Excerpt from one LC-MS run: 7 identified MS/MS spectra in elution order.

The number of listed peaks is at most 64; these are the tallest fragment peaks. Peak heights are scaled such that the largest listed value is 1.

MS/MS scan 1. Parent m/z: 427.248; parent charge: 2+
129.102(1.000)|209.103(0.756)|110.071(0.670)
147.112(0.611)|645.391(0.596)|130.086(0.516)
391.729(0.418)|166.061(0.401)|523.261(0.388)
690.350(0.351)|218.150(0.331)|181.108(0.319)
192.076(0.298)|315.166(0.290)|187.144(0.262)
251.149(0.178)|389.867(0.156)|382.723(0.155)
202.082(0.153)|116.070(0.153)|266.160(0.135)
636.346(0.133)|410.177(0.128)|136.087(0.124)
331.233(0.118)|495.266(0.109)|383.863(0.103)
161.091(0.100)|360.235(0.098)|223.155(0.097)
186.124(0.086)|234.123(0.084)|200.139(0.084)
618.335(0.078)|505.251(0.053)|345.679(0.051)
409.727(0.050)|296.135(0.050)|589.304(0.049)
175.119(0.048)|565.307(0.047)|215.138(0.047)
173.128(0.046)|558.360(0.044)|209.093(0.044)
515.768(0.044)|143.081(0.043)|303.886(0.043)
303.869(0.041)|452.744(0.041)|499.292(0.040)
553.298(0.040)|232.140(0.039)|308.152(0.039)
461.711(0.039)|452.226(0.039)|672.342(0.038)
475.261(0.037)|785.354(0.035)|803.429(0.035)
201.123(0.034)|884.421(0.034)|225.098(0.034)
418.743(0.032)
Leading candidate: AHSNLLAK (near certain)
Fragment assignments: 147.112 = y1+; 218.150 = y2+; 331.233 = y3+; 558.360 = y5+; 645.391 = y6+; 391.729 = y7++; 209.103 = b2+; 296.135 = b3+; 410.177 = b4+; 523.261 = b5+; 636.346 = b6+; 129.102 = y1-H2O+; 130.086 = y1-NH3+; 200.139 = y2-H2O+; 201.123 = y2-NH3+; 382.723 = y7-H2O++; 505.251 = b5-H2O+; 618.335 = b6-H2O+; 690.350 = b7-NH3+; 345.679 = b7-NH3++; 181.108 = a2+; 495.266 = a5+; 202.082 = internal SN; 225.098 = internal HS; 315.166 = internal SNL; 452.226 = internal HSNL; 110.071 = imm H

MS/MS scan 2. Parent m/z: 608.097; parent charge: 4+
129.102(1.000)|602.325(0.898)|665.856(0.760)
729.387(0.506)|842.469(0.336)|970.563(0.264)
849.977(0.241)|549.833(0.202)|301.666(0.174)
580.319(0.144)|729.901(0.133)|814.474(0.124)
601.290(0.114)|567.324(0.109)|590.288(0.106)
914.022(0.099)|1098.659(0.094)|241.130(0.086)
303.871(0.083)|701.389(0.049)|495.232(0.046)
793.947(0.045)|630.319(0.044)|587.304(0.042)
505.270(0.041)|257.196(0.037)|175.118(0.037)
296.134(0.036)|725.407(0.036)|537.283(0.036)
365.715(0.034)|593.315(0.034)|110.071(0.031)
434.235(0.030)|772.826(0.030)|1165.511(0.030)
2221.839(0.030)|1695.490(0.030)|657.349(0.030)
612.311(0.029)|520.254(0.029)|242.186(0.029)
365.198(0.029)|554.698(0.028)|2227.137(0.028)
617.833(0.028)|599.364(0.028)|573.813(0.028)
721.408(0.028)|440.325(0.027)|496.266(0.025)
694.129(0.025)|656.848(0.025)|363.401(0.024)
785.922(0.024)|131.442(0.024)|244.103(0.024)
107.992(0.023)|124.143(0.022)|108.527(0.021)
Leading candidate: TRPSSTVIKKPSGGSSKKPATSAR via the M+1 peak (near certain)
Fragment assignments: 175.118 = y1+; 434.235 = y4+; 505.270 = y5+; 602.325 = y6+; 301.666 = y6++; 365.715 = y7++; 573.813 = y12++; 665.856 = y14++; 729.901 = y15++; 793.947 = y16++; 630.319 = b6+; 729.387 = b7+; 365.198 = b7++; 842.469 = b8+; 970.563 = b9+; 1098.659 = b10+; 549.833 = b10++; 785.922 = b16++; 849.977 = b17++; 914.022 = b18++; 656.848 = y14-H2O++; 241.130 = b2-NH3+; 612.311 = b6-H2O+; 701.389 = a7+; 814.474 = a8+; 242.186 = internal IK; 257.196 = internal KK; 657.349 = y14-H2O++ isotope

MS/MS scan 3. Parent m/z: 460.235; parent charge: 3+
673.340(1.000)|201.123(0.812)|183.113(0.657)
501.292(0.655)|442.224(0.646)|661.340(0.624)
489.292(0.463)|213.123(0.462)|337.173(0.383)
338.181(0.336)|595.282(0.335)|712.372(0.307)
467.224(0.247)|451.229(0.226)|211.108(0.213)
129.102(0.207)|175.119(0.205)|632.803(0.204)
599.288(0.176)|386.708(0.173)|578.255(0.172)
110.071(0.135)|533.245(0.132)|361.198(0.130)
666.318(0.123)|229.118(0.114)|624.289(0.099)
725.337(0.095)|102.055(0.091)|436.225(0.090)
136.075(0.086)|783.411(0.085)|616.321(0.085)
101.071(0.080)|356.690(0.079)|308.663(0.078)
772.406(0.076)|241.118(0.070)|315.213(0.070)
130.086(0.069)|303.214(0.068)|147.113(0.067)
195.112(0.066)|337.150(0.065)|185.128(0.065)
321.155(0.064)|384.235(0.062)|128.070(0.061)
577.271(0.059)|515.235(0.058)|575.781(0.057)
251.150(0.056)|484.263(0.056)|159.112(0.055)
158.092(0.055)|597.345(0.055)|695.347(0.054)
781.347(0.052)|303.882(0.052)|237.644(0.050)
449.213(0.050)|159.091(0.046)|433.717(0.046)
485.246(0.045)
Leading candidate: LNRVNDAQEYR via the M+1 peak (near certain)
Fragment assignments: 175.119 = y1+; 338.181 = y2+; 467.224 = y3+; 595.282 = y4+; 666.318 = y5+; 781.347 = y6+; 575.781 = y9++; 632.803 = y10++; 384.235 = b3+; 597.345 = b5+; 712.372 = b6+; 356.690 = b6++; 783.411 = b7+; 158.092 = y1-NH3+; 321.155 = y2-NH3+; 449.213 = y3-H2O+; 577.271 = y4-H2O+; 578.255 = y4-NH3+; 624.289 = y10-NH3++; 211.108 = b2-NH3+; 695.347 = b6-NH3+; 484.263 = internal NRVN; 485.246 = internal RVND; 101.071 = imm Q; 102.055 = imm E; 136.075 = imm Y

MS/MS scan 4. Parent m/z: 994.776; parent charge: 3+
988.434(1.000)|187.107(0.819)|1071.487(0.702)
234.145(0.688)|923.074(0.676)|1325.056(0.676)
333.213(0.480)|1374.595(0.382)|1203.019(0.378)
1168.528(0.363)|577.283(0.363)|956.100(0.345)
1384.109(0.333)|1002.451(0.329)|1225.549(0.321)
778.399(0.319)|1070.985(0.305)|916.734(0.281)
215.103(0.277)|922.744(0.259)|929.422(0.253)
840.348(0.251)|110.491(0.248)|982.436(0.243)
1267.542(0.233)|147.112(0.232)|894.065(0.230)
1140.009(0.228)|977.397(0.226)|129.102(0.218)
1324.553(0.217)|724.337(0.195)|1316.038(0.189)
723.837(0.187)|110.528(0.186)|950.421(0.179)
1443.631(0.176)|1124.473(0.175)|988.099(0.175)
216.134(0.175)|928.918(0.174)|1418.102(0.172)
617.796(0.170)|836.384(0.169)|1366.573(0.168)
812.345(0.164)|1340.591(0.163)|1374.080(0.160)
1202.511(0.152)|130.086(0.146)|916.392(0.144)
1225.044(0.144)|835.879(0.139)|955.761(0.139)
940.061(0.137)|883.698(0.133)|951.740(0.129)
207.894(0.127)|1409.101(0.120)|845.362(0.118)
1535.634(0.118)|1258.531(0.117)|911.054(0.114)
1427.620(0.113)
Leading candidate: DVSTENGHHFWSHPDREKEDEDVSK via the M+2 peak (near certain)
Fragment assignments: 147.112 = y1+; 234.145 = y2+; 333.213 = y3+; 577.283 = y5+; 617.796 = y10++; 723.837 = y12++; 835.879 = y14++; 928.918 = y15++; 1002.451 = y16++; 1070.985 = y17++; 1225.044 = y20++; 922.744 = y23+++; 955.761 = y24+++; 215.103 = b2+; 840.348 = b8+; 977.397 = b9+; 1124.473 = b10+; 1202.511 = b20++; 1324.553 = b22++; 1374.080 = b23++; 129.102 = y1-H2O+; 130.086 = y1-NH3+; 216.134 = y2-H2O+; 1374.595 = y23-H2O++; 1071.487 = b18-H2O++; 1258.531 = b21-NH3++; 1316.038 = b22-NH3++; 1409.101 = b24-NH3++; 187.107 = a2+; 812.345 = a8+; 988.099 = prec-H2O+++; 988.434 = prec-NH3+++; 724.337 = y12++ isotope; 836.384 = y14++ isotope; 923.074 = y23+++ isotope; 929.422 = y15++ isotope; 956.100 = y24+++ isotope; 1203.019 = b20++ isotope; 1225.549 = y20++ isotope; 1325.056 = b22++ isotope

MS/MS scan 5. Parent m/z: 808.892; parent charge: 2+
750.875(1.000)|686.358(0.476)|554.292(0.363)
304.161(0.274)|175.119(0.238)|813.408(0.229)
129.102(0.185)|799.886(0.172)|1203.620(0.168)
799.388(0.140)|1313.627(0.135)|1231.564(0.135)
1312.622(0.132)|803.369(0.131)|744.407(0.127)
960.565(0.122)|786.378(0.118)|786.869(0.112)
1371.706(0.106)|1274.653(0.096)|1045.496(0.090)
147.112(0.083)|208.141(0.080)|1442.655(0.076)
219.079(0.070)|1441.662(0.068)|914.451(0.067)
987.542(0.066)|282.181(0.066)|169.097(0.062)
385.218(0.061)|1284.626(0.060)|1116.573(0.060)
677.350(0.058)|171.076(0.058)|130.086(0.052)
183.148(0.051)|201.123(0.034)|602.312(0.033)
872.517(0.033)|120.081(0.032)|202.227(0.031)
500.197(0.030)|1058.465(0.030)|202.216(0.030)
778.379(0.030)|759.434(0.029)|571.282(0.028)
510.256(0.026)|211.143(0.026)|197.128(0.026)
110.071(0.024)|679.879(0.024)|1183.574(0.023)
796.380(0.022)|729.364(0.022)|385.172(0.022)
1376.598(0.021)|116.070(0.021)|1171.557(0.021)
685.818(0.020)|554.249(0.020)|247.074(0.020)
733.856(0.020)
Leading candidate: DLRGEMTPPSVEER via the M+1 peak (near certain)
Fragment assignments: 175.119 = y1+; 304.161 = y2+; 813.408 = y7+; 914.451 = y8+; 1045.496 = y9+; 1231.564 = y11+; 750.875 = y13++; 385.218 = b3+; 571.282 = b5+; 803.369 = b7+; 1183.574 = b11+; 1312.622 = b12+; 1441.662 = b13+; 796.380 = y7-NH3+; 685.818 = y12-NH3++; 201.123 = a2+; 1284.626 = a12+; 799.388 = prec-H2O++; 510.256 = internal PPSVE; 799.886 = prec-H2O++ isotope; 1313.627 = b12+ isotope; 1442.655 = b13+ isotope

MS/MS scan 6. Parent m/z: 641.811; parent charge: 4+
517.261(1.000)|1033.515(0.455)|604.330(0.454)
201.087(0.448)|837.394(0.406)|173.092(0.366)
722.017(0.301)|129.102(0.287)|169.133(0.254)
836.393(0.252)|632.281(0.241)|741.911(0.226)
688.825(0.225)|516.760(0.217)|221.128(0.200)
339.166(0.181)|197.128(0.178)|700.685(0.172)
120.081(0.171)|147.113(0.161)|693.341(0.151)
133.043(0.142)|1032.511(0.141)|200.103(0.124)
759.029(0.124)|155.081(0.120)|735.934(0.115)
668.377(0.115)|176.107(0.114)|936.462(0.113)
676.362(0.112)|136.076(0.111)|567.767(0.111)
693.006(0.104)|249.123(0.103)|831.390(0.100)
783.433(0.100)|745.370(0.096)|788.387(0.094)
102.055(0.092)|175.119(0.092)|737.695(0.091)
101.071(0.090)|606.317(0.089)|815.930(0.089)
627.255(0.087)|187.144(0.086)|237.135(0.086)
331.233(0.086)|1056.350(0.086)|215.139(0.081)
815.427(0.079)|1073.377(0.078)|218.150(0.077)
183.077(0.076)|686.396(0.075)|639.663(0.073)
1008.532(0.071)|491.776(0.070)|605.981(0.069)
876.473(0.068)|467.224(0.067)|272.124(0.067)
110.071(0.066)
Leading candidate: AEAQSC[+57.0215]TWM[+15.9949]FKPQPVDRPVGSR via the M+1 peak (very likely)
Fragment assignments: 175.119 = y1+; 491.776 = y9++; 604.330 = y11++; 668.377 = y12++; 741.911 = y13++; 815.427 = y14++; 605.981 = y15+++; 639.663 = y16+++; 693.006 = y17+++; 722.017 = y18+++; 788.387 = y20+++; 831.390 = y21+++; 201.087 = b2+; 272.124 = b3+; 783.433 = y14-CH4SO++; 183.077 = b2-H2O+; 173.092 = a2+; 101.071 = imm Q; 102.055 = imm E; 120.081 = imm F; 133.043 = imm C(cam); 606.317 = y15+++ isotope; 693.341 = y17+++ isotope; 815.930 = y14++ isotope

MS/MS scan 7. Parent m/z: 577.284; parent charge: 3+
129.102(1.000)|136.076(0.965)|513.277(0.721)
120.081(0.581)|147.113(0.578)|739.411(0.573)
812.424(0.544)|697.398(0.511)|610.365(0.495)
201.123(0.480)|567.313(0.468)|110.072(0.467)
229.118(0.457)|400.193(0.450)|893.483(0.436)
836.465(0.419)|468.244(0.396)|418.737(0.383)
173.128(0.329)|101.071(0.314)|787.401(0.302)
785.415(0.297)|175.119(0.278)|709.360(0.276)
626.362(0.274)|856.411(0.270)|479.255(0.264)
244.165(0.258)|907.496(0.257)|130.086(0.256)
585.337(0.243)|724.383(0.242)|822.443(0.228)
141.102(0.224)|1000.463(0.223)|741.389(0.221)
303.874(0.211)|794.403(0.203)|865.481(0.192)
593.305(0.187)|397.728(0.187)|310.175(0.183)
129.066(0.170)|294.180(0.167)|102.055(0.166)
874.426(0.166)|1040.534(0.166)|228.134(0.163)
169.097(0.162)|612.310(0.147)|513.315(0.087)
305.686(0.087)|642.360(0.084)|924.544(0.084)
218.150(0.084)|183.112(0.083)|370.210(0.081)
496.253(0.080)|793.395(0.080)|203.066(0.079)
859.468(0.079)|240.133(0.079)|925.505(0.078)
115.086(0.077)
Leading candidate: RQDILDDSGYVSAYK (near certain)
Fragment assignments: 147.113 = y1+; 310.175 = y2+; 468.244 = y4+; 567.313 = y5+; 787.401 = y7+; 874.426 = y8+; 400.193 = b3+; 513.277 = b4+; 626.362 = b5+; 741.389 = b6+; 856.411 = b7+; 1000.463 = b9+; 129.102 = y1-H2O+; 130.086 = y1-NH3+; 496.253 = b4-NH3+; 101.071 = imm Q; 136.076 = imm Y

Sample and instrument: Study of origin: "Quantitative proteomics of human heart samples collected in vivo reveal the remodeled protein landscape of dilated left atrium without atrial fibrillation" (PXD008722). Sample from Homo sapiens. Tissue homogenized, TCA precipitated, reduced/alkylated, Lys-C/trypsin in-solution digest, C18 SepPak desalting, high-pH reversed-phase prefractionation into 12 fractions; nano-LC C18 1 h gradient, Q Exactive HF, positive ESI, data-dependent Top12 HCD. Conditions of this sample: material: right atrium biopsy; clinical group: mitral valve regurgitation; fraction: 4. The peptides result from digestion with trypsin. Method used for fragmentation: HCD.